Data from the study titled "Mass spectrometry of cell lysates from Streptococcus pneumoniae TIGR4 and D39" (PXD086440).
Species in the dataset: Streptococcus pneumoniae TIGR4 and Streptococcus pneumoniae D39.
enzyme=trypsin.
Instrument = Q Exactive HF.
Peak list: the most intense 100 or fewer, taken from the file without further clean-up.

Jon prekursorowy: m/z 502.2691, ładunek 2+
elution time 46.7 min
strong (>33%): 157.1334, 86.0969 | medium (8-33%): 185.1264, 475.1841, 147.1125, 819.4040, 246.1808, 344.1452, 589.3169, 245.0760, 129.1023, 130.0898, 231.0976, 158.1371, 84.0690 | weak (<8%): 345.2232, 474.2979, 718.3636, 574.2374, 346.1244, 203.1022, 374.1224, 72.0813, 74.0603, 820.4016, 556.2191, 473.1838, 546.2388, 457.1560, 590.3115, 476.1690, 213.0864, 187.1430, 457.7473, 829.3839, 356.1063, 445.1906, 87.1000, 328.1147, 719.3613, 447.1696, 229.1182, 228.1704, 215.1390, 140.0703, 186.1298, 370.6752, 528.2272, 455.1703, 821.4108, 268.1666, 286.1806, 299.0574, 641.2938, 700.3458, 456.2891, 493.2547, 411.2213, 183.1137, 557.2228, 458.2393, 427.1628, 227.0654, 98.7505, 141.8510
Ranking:
* ALTEDEVVK: 0.99
Share of listed intensity explained: 79%
Taxon: Streptococcus pneumoniae
Observed mass: 1002.524 Da
Marked peaks:
* 72.0813 = V immonium
* 74.0603 = T immonium
* 86.0969 = L/I immonium
* 87.1000 = L/I immonium+i
* 129.1023 = y1-H2O
* 147.1125 = y1
* 157.1334 = a2
* 158.1371 = a2+i
* 185.1264 = b2
* 186.1298 = b2+i
* 187.1430 = internal LT-CO
* 203.1022 = internal TE-CO
* 213.0864 = internal TE-H2O
* 215.1390 = internal LT
* 227.0654 = internal ED-H2O
* 228.1704 = y2-H2O
* 229.1182 = internal EV
* 231.0976 = internal TE
* 245.0760 = internal ED
* 246.1808 = y2
* 268.1666 = b3-H2O
* 286.1806 = b3
* 328.1147 = internal TED-H2O
* 344.1452 = internal DEV
* 346.1244 = internal TED
* 456.2891 = y4-H2O
* 457.7473 = y8-H2O²⁺
* 458.2393 = y8-NH3²⁺
* 473.1838 = internal EDEV
* 474.2979 = y4
* 493.2547 = p-H2O²⁺
* 589.3169 = y5
* 700.3458 = y6-H2O
* 718.3636 = y6
* 719.3613 = y6+i
* 819.4040 = y7
* 820.4016 = y7+i
* 821.4108 = y7+2i